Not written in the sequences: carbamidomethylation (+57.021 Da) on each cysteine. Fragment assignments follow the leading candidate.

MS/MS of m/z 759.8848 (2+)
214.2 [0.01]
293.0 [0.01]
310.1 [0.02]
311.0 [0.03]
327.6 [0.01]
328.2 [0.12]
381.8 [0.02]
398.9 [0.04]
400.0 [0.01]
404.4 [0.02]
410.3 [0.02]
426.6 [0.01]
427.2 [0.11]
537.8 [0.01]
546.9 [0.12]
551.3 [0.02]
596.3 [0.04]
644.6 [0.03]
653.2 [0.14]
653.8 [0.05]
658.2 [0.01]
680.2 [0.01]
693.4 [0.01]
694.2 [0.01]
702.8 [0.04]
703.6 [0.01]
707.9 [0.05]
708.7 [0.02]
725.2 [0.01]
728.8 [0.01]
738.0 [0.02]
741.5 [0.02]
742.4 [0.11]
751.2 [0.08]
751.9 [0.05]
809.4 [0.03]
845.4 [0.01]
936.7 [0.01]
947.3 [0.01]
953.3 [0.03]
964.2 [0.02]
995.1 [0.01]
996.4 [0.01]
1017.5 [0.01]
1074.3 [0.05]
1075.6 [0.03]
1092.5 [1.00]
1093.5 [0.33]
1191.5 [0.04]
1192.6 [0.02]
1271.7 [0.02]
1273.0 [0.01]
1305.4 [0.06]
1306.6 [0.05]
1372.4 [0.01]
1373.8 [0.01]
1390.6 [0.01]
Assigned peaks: [(551.3, "y4"), (809.4, "y6 +EE"), (1092.5, "y9 +PGE"), (546.9, "y9^2+"), (1191.5, "y10 +V"), (596.3, "y10^2+"), (1305.4, "y11 +N"), (653.2, "y11^2+"), (702.8, "y12^2+ +V"), (328.2, "b3 +NVN"), (427.2, "b4 +V"), (1074.3, "y9-H2O"), (1075.6, "y9-NH3"), (311.0, "b3-NH3"), (751.2, "parent-H2O^2+"), (1093.5, "y9 isotope"), (1192.6, "y10 isotope"), (1306.6, "y11 isotope")]
Candidates, best first: {"NVNVPGEEEFRTK": 0.99}
Molecular formula: C65H103N19O23 | Theoretical neutral mass: 1517.7474 Da | Error: +5.0 ppm | Species: Trichococcus patagoniensis | Stretches of unproven order: P5-E7, F10-K13

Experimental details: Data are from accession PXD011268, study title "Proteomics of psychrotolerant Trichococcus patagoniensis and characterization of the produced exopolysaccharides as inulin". Sampled organism(s): Trichococcus patagoniensis. Protein cleavage by trypsin. Spectra were recorded on LTQ Orbitrap using CID fragmentation. Fragment m/z values are accurate only to about 0.5.